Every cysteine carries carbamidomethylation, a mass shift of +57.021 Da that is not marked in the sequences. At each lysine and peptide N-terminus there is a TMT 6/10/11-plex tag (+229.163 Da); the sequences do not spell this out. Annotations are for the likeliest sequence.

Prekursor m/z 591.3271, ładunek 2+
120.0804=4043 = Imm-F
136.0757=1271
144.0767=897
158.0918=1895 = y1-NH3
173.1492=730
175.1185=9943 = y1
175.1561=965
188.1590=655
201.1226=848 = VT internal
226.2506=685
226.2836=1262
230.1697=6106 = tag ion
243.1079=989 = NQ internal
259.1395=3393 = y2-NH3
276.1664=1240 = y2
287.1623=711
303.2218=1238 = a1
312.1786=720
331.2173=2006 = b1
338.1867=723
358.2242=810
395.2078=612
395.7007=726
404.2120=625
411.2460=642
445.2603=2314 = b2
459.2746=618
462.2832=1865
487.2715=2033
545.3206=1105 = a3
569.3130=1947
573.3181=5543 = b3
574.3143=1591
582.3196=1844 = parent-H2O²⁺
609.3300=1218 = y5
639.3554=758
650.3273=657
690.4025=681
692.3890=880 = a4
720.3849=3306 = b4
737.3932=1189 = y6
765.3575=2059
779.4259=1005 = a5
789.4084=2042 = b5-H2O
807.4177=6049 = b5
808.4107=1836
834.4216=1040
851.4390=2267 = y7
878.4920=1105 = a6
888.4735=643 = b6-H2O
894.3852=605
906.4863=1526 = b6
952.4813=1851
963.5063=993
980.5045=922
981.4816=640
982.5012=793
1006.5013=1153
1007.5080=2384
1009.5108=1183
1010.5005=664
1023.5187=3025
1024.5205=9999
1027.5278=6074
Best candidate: TNQFSVTR, probability 99%
Calculated mass: 1180.6403 Da | Precursor mass error: -0.6 ppm | Cleavages seen: 7 of 7 | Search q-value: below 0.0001 | Protein: Endoplasmic reticulum-Golgi intermediate compartment protein 3 (ERGIC3, Q9Y282) | Residues: 297-304 | Organism: Homo sapiens | Stretches of unproven order: none

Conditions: The sample was sourced from Homo sapiens. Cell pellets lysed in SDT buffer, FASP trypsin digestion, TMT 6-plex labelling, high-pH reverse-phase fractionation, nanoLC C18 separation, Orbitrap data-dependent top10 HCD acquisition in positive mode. Conditions of this sample: strain: SaOS-2; material: osteosarcoma cells; tmt mix: MST4 overexpression and empty vector control, three replicates each. Proteins were proteolysed with trypsin. Instrument: Orbitrap Fusion; fragmentation: HCD.